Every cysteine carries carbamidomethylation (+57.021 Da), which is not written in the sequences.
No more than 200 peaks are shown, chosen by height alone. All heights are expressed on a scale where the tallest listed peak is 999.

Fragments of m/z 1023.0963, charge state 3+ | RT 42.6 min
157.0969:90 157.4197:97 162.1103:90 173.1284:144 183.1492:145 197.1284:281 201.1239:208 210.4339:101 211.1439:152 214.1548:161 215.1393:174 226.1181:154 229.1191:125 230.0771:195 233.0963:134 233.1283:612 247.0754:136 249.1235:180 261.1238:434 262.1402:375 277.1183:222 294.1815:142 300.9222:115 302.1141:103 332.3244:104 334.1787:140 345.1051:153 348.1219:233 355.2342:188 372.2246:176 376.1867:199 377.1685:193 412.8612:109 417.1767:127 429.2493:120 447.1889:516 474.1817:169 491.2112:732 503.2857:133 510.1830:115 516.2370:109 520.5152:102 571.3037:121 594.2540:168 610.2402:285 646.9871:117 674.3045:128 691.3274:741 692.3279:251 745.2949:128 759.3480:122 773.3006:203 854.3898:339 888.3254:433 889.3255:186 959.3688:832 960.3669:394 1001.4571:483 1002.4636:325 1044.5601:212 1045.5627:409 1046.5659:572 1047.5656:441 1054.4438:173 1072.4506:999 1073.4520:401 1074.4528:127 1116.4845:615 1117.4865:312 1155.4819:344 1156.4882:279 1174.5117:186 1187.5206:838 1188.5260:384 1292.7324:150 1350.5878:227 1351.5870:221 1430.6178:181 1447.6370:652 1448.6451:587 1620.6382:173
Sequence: GWDHNYDALTMDSNPYADFYSINDDK, very strong, 99%
Precursor error: +1.8 ppm
Bond coverage: 15 of 25
Species: Flavobacterium johnsoniae
Peptide ends: one end was not made by the enzyme
Order taken from the database: G1-N5, T10-N14, S21-I22, D25-K26
Annotated peaks:
  262.1402 y2 +DK
  377.1685 y3 +D
  491.2112 y4 +N
  691.3274 y6 +SI
  854.3898 y7 +Y
  1001.4571 y8 +F
  1116.4845 y9 +D
  1187.5206 y10 +A
  1350.5878 y11 +Y
  1447.6370 y12 +P
  610.2402 b5
  773.3006 b6 +Y
  888.3254 b7 +D
  959.3688 b8 +A
  1072.4506 b9 +L
  1620.6382 b14
  474.1817 y4-NH3
  674.3045 y6-NH3
  1430.6178 y12-NH3
  1054.4438 b9-H2O
  1155.4819 b10-H2O
  745.2949 b13-NH3²⁺
  173.1284 int SI-CO
  197.1284 int LT-H2O
  201.1239 int SI
  215.1393 int LT
  230.0771 int ND
  233.0963 int TM
  233.1283 int PY-CO
  247.0754 int MD
  261.1238 int PY
  302.1141 int WD
  345.1051 int NDD
  348.1219 int TMD
  447.1889 int PYAD
  594.2540 int PYADF
  692.3279 y6 13C
  889.3255 b7 13C
  960.3669 b8 13C
  1002.4636 y8 13C
  1073.4520 b9 13C
  1074.4528 b9 13C2
  1117.4865 y9 13C
  1156.4882 b10-H2O 13C
  1188.5260 y10 13C
  1351.5870 y11 13C
  1448.6451 y12 13C

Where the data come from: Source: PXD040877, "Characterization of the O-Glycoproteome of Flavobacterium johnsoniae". Sample from Flavobacterium johnsoniae UW101. Sample conditions: strain: UW101; extract: SDS-PAGE gel bands, trypsin digest. Digested with trypsin. Instrument | Orbitrap Fusion Lumos.